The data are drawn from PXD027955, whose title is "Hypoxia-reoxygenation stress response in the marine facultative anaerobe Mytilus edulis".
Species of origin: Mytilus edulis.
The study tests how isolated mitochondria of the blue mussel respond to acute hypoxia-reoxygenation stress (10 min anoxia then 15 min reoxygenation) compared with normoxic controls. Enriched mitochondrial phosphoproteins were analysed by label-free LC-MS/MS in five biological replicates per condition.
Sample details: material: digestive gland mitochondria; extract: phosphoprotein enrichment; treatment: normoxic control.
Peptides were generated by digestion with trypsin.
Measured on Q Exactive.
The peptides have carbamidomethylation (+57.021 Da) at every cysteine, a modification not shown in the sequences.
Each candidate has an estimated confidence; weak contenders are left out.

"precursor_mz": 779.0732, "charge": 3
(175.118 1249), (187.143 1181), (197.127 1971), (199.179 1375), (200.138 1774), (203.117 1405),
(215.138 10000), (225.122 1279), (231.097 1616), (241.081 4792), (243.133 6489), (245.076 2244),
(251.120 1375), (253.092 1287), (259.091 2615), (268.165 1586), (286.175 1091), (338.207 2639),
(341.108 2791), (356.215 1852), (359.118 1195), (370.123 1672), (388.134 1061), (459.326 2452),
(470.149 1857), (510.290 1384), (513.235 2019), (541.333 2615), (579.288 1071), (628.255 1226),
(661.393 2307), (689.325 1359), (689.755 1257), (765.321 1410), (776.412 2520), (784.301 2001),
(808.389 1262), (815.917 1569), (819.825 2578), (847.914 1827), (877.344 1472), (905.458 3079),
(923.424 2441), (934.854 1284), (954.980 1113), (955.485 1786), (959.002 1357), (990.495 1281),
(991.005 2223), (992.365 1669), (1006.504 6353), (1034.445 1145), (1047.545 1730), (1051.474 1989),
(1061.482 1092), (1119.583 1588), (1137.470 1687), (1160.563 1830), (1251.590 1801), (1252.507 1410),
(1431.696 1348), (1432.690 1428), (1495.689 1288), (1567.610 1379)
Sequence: ELLATIAKDNM[+15.9949]ITEDSDAKLK
Match probability: 0.99
Molecular formula: C99H171N25O37S | Calculated monoisotopic mass: 2334.1988 Da | Mass error: -0.5 ppm | Matched intensity: 45% | Precursor neutral mass: 2334.198 Da
Assigned peaks:
459.33,y4
661.39,y6
776.41,y7
905.46,y8
1006.50,y9
1119.58,y10
1495.69,y13
847.91,y15^2
954.98,y17^2
990.50,y18^2
243.13,b2
356.22,b3
1431.70,y13-CH4SO
815.92,y15-CH4SO^2
225.12,b2-H2O
338.21,b3-H2O
510.29,b5-H2O
215.14,a2
268.17,int LAT-H2O
286.18,int LAT
955.49,y17^2+i
991.01,y18^2+i
1432.69,y13-CH4SO+i